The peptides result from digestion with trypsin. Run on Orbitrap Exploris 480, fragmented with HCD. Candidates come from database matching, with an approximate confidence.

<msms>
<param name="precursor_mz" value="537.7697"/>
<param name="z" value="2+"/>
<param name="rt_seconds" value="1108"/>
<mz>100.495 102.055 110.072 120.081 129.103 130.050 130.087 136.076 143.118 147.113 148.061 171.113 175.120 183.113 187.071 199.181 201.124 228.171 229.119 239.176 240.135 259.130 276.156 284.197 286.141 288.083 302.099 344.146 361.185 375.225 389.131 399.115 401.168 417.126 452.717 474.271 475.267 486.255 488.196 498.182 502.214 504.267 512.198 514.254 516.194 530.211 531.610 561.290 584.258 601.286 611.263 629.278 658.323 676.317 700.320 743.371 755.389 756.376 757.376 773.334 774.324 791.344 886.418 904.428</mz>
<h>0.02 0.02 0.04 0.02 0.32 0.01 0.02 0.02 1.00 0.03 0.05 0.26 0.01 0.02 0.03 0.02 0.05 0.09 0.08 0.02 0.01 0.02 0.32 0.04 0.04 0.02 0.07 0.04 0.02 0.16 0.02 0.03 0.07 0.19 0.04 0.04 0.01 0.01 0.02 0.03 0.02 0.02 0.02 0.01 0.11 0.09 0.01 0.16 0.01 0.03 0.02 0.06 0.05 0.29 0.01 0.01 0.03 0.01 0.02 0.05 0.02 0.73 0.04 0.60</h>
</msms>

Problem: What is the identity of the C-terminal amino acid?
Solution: Glutamate, i.e. E.

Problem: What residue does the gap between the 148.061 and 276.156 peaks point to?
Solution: Observed 128.095, residue mass 128.095, matched to lysine (K).

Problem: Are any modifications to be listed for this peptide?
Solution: No, there is none to report.

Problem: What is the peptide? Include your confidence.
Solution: GIIDDGEVKE 99%

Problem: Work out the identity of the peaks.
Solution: [(102.055, "imm. E"), (130.050, "y1-H2O"), (143.118, "a2"), (148.061, "y1"), (171.113, "b2"), (187.071, "GE internal"), (201.124, "ID-CO internal"), (228.171, "VK internal"), (229.119, "ID internal"), (259.130, "y2-NH3"), (276.156, "y2"), (284.197, "b3"), (286.141, "GEV internal"), (288.083, "DDG internal"), (302.099, "DGE internal"), (344.146, "IDD internal"), (375.225, "y3"), (401.168, "IDDG internal"), (417.126, "DDGE internal"), (452.717, "y8++"), (486.255, "y4-H2O"), (504.267, "y4"), (514.254, "b5"), (561.290, "y5"), (676.317, "y6"), (700.320, "b7"), (773.334, "y7-H2O"), (774.324, "y7-NH3"), (791.344, "y7"), (886.418, "y8-H2O"), (904.428, "y8")]